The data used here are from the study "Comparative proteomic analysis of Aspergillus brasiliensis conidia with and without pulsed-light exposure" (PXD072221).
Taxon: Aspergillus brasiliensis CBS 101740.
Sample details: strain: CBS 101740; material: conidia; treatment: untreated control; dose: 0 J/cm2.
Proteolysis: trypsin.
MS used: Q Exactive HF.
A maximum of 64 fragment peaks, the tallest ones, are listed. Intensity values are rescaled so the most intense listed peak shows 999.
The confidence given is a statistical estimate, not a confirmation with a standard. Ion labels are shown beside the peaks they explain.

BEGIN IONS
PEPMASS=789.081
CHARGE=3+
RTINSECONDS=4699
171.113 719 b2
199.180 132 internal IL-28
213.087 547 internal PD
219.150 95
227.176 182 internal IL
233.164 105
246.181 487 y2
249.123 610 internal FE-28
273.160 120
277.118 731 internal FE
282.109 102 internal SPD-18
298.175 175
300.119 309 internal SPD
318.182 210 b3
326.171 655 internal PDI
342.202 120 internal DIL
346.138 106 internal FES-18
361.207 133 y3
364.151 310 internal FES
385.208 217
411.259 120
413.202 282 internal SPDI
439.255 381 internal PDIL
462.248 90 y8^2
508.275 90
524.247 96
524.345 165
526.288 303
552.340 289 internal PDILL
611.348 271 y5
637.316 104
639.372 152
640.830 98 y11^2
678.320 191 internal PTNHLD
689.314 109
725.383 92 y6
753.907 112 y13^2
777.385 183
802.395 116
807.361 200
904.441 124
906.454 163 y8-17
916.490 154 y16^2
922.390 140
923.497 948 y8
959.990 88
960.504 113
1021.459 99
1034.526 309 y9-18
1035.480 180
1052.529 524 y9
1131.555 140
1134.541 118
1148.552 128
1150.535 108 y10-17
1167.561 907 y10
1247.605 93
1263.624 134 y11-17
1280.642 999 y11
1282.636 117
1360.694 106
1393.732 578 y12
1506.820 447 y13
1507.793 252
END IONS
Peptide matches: {"AVFESPDILLLDEPTNHLDVK": "99%"}
Mods: none
Monoisotopic mass: 2364.2213 Da
Backbone bonds with an ion: 13 of 20
Protein: ABC transporter domain-containing protein (ASPBRDRAFT_29354, A0A1L9UKX1)
Organism: Aspergillus brasiliensis
Observed mass: 2364.221 Da
Stretches of unproven order: A1-V2, E4-S5, P6-I8, P14-T15, H17-L18, V20-K21